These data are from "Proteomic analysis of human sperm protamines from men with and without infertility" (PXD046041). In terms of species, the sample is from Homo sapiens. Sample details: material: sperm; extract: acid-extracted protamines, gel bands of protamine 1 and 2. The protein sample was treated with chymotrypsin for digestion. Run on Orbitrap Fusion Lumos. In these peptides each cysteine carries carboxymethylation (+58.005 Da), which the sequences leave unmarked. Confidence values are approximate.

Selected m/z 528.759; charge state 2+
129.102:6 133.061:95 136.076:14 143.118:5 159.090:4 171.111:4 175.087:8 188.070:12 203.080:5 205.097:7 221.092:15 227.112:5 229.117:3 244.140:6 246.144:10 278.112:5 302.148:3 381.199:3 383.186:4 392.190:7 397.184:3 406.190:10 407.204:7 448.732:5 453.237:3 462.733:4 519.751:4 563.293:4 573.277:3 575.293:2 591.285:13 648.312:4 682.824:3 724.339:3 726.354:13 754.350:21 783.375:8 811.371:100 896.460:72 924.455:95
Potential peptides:
1. SRYPSYGLN - firm
Modified residues: none | Formula: C47H69N13O15 | Calculated mass: 1055.5036 Da | Intensity explained: 86% | Backbone bonds with an ion: 6 of 8 | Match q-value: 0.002 | Protein match: Kappa-casein (CSN3, P02668) | Specificity: one end was not made by the enzyme | Stretches of unproven order: S1-R2, P4-S5
Ion assignments:
129.102 6 none
133.061 95 y1
136.076 14 immonium Y
143.118 5 internal-GL-CO
159.090 4 none
171.111 4 internal-GL
175.087 8 none
188.070 12 none
203.080 5 none
205.097 7 none
221.092 15 internal-YG
227.112 5 b2-NH3
229.117 3 y2-NH3
244.140 6 b2
246.144 10 y2
278.112 5 none
302.148 3 none
381.199 3 none
383.186 4 none
392.190 7 none
397.184 3 b7-H2O++
406.190 10 b7++
407.204 7 b3
448.732 5 none
453.237 3 none
462.733 4 b8++
519.751 4 precursor-H2O++
563.293 4 a5
573.277 3 b5-H2O
575.293 2 none
591.285 13 b5
648.312 4 none
682.824 3 none
724.339 3 none
726.354 13 a6
754.350 21 b6
783.375 8 a7
811.371 100 b7
896.460 72 a8
924.455 95 b8